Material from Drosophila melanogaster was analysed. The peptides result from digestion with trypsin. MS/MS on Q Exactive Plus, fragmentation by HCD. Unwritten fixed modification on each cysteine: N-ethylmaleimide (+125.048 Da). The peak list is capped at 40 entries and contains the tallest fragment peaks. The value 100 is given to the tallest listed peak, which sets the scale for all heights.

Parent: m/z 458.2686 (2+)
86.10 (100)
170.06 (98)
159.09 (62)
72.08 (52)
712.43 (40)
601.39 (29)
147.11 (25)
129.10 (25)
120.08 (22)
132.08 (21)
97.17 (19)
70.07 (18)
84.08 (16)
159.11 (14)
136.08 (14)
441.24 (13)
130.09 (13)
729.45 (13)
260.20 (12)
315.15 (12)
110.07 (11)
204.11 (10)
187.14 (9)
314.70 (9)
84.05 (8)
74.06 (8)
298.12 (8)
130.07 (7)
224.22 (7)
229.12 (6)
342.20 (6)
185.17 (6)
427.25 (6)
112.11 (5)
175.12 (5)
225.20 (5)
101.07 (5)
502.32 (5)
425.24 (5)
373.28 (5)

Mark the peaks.
y1 +K (147.11); y2 +I (260.20); y3 +I (373.28); y4 +E (502.32); y5 +V (601.39); y6 +Q (729.45); b2 +WQ (315.15); y1-18 (129.10); y1-17 (130.09); y6-17 (712.43); b2-17 (298.12); internal VE (229.12); internal VEI (342.20); immonium V (72.08); immonium E-18 (84.05); immonium K-17 (84.08); immonium L/I (86.10); immonium Q (101.07); immonium W (159.09)

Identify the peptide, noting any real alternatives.
WQVEIIK, 99%

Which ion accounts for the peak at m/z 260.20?
That's y2 at m/z 260.20, in other words the last 2 residues (IK), charge 1+.